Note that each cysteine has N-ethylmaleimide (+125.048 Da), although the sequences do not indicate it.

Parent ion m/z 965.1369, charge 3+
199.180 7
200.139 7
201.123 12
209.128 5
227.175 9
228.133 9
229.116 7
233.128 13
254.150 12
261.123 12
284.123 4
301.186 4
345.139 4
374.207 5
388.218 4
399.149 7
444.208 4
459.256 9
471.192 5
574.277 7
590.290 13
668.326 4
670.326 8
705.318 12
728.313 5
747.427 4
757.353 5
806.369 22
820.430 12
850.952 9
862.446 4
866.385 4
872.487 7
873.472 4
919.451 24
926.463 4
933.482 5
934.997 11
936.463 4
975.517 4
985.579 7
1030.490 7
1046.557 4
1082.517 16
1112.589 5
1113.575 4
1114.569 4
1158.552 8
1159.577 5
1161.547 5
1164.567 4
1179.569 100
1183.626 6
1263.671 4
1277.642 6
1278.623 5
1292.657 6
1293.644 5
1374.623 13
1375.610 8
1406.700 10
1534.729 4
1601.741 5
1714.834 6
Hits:
1. AKCELSSSVQTDINLPYLTMDASGPK (confidence 99%)
Modifications: only the fixed ones; Molecular formula: C124H201N31O44S2; Monoisotopic mass: 2892.3885 Da; Precursor error: +0.1 ppm; Intensity explained: 65%; Cleavages seen: 17 of 25; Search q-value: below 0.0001; Residues whose order the peaks leave open: A1-K2, C3-L5, S7-V9, T11-D12, G24-K26
Marked peaks: {"y11": 1179.57, "y9": 919.45, "y8": 806.37, "y10": 1082.52, "y11++": 590.29, "int(PY-CO)": 233.13, "b12": 1374.62, "y7": 705.32, "int(LS)": 201.12, "int(PY)": 261.12, "y13": 1406.70, "y5": 459.26, "int(VQ)": 228.13, "b5": 670.33, "b10": 1158.55, "b9": 1030.49, "y6": 574.28, "b2": 200.14, "int(DI)": 229.12, "y12": 1292.66, "b15": 1714.83, "y11-H2O": 1161.55, "int(LPY)": 374.21, "b14": 1601.74, "b6": 757.35, "int(CEL)": 471.19, "int(QTD)": 345.14, "y4": 388.22, "int(VQTD)": 444.21, "y3": 301.19}

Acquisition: The sample was obtained from Rattus norvegicus. Study of how hyperglycemia affects heart sensitivity to ischemia-reperfusion. Isolated rat hearts were perfused ex vivo with normoglycemic or hyperglycemic Krebs-Henseleit buffer and submitted to ischemia-reperfusion, and cardiac mitochondria were analysed by label-free shotgun proteomics. The sample: material: cardiac mitochondria; treatment: ex vivo ischemia-reperfusion; medium: hyperglycemic Krebs-Henseleit buffer. Digest: trypsin. Acquisition was done on Q Exactive HF.